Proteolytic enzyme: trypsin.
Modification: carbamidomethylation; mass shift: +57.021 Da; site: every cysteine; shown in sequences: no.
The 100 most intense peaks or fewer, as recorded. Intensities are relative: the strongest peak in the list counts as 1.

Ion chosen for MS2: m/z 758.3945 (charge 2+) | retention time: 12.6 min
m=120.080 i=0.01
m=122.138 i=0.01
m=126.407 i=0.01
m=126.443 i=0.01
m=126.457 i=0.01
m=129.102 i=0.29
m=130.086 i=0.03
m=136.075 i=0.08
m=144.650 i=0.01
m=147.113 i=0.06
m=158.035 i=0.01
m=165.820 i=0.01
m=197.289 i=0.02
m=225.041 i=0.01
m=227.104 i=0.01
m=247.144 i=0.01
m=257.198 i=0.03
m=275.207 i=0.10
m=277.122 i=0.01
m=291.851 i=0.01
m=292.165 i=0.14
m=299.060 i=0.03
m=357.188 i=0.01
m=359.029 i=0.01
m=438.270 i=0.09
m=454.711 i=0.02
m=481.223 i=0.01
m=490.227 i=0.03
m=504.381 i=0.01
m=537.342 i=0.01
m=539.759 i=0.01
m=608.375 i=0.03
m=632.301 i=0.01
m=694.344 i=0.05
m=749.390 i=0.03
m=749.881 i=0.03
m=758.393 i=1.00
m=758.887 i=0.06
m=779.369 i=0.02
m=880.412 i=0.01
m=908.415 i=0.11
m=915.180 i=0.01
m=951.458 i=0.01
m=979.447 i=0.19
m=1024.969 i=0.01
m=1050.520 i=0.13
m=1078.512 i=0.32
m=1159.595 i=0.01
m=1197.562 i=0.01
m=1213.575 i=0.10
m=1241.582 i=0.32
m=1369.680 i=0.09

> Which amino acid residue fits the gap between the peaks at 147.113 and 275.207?
The residue matching the gap of 128.094 is lysine (K), residue mass 128.095.

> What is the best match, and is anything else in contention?
RAESSTFEAVYKK 99%

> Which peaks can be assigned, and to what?
mz,ion
120.08,Imm-F
129.10,y1-18
130.09,y1-17
136.08,Imm-Y
147.11,y1
257.20,y2-18
275.21,y2
292.17,YK internal
357.19,b3
438.27,y3
454.71,b8^2+
481.22,b9-18^2+
490.23,b9^2+
537.34,y4
539.76,b10^2+
608.38,y5
632.30,b6
749.39,p-18^2+
749.88,p-17^2+
758.39,p^2+
779.37,b7
880.41,a8
908.42,b8
951.46,a9
979.45,b9
1050.52,a10
1078.51,b10
1159.60,y10
1241.58,b11
1369.68,b12

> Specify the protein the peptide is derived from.
eIF-2-alpha kinase activator GCN1 (SMACR_07644, A0A8S8ZWV6), residues 525 to 537.

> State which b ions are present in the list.
b3, b6, b7, b8, b9, b10, b11 and b12.

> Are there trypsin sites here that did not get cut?
2 (after R1 and K12).

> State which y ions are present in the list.
y1, y2, y3, y4, y5 and y10.